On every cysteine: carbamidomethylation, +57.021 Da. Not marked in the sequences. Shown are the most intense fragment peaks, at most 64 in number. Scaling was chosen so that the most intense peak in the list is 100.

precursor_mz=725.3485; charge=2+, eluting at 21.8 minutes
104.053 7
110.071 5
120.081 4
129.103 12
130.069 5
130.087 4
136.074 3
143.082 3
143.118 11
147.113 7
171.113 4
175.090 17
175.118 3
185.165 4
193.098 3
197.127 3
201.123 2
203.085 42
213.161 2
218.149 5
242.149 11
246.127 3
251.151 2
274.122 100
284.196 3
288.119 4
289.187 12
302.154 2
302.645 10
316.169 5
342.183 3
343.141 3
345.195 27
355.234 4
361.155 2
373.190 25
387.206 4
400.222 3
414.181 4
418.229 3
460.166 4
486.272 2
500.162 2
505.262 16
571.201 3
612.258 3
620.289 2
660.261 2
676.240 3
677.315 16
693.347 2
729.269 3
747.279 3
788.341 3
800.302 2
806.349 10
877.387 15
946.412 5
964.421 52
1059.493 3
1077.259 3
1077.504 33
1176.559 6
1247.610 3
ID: MAAVISAEGDSEAAK (almost certain)
Monoisotopic mass: 1448.6817 Da; Precursor mass error: +0.5 ppm; Explained intensity: 83%; Cleavages seen: 13 of 14; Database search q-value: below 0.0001; Source protein: Prohibitin (EmuJ_000738700, A0A068Y4X6); Location: 211-225; Protein's organism: Echinococcus multilocularis; Neutral mass: 1448.682 Da; Order not fixed by the main ion series: M1-A2
Identified fragments: 104.053 is immonium M, 129.103 is y1-H2O, 130.087 is y1-NH3, 143.082 is internal AA, 143.118 is internal AV-CO, 147.113 is y1, 171.113 is internal AV, 175.090 is a2, 185.165 is internal VI-CO, 201.123 is y2-NH3, 203.085 is b2, 213.161 is internal VI, 218.149 is y2, 242.149 is internal AAV, 246.127 is a3, 274.122 is b3, 284.196 is internal AVI, 288.119 is internal SAE, 289.187 is y3, 345.195 is a4, 355.234 is internal AAVI, 373.190 is b4, 400.222 is y4-H2O, 418.229 is y4, 486.272 is b5, 505.262 is y5, 620.289 is y6, 677.315 is y7, 788.341 is y8-H2O, 806.349 is y8, 877.387 is y9, 946.412 is y10-H2O, 964.421 is y10, 1059.493 is y11-H2O, 1077.504 is y11, 1247.610 is y13

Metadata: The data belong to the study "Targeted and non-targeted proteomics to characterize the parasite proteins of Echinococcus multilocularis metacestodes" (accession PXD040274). The sample was sourced from Echinococcus multilocularis. Enzyme used for proteolysis: trypsin. Dissociation method: HCD.